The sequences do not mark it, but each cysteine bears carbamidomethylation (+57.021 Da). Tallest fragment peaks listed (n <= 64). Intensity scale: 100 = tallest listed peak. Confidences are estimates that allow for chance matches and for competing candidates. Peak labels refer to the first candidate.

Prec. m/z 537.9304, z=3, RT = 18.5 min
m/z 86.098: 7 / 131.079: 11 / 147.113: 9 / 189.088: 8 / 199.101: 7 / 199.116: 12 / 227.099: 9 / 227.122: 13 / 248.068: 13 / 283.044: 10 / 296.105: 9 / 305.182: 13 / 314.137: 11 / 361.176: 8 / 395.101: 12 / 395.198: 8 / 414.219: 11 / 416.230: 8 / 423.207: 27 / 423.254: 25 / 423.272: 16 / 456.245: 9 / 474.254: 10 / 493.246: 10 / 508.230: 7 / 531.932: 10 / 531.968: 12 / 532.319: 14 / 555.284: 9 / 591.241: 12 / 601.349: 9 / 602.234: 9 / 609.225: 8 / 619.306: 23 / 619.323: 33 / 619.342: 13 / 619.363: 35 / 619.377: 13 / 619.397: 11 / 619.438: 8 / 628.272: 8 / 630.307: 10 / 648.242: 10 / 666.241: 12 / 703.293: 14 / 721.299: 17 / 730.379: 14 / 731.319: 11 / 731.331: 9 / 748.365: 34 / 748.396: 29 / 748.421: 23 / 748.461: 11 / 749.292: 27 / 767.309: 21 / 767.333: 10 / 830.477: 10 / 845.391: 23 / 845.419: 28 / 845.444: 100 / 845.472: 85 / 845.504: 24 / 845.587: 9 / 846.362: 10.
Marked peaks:
y8	845.44
y7	748.40
b7-18	749.29
y8^2	423.21
b7	767.31
y7-18	730.38
y5	532.32
b2	248.07
y3	305.18
y6	619.34
b6	666.24
b5-18	591.24
b3	395.10
y8-18^2	414.22
int. PES	314.14
y10-18^2	493.25
parent-18^3	531.93
b6-18	648.24
b8-18	846.36
y6-18	601.35
y7-17	731.33
y1	147.11
y4-17	416.23
b5	609.23
immonium L/I	86.10
Leading candidate: SCM(ox)LTGTPESVQSAK
Estimated confidence: confident, 99%
PTMs: oxidation on M3
Chemical formula: C64H110N18O26S2
Calculated mass: 1610.7280 Da
Mass error: +25.6 ppm
Matched intensity: 40%
Bonds covered: 10 of 14
Order taken from the database: S1-C2, L4-T5, V11-Q12, S13-A14

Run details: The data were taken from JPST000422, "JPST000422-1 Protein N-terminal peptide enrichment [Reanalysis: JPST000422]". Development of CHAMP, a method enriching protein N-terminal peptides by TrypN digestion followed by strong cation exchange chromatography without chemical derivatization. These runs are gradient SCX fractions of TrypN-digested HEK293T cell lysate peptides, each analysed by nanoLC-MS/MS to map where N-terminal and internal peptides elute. Experimental condition: run type: fraction series; organism: Homo sapiens; strain: HEK293T; material: cells; extract: TrypN digest, SCX salt gradient fractionation; fraction: SCX fraction 17. Digested with trypsin. The peptides were measured on Orbitrap Fusion Lumos.